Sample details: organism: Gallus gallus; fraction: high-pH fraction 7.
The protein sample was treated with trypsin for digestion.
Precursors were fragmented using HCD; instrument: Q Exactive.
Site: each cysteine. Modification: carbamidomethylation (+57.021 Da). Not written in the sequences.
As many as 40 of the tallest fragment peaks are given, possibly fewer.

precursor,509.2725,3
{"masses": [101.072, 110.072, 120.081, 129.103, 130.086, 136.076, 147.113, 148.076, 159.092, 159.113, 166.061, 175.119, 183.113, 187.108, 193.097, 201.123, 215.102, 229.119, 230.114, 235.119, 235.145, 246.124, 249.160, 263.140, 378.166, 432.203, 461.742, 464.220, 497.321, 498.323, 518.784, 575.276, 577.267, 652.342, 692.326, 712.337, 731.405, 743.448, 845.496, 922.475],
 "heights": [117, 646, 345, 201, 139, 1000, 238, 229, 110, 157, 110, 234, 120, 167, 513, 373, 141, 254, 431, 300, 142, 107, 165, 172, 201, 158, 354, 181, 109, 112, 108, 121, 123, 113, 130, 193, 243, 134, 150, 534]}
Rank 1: IDVYLPLHANQDK (0.90)
PTMs: none; Precursor mass error: +1.3 ppm; Matched intensity: 53%; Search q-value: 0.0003; Species: Gallus gallus; Order not fixed by the main ion series: I1-D2, V3-L5, P6-L7, A9-D12
Assigned peaks: immonium Q (101.072); immonium H (110.072); y1-H2O (129.103); y1-NH3 (130.086); immonium Y (136.076); y1 (147.113); internal DV-CO (187.108); a2 (201.123); internal DV (215.102); b2 (229.119); internal VY-CO (235.145); internal VY (263.140); internal DVY (378.166); y8 2+ (461.742); y5 (575.276); y6 (712.337); y8 (922.475)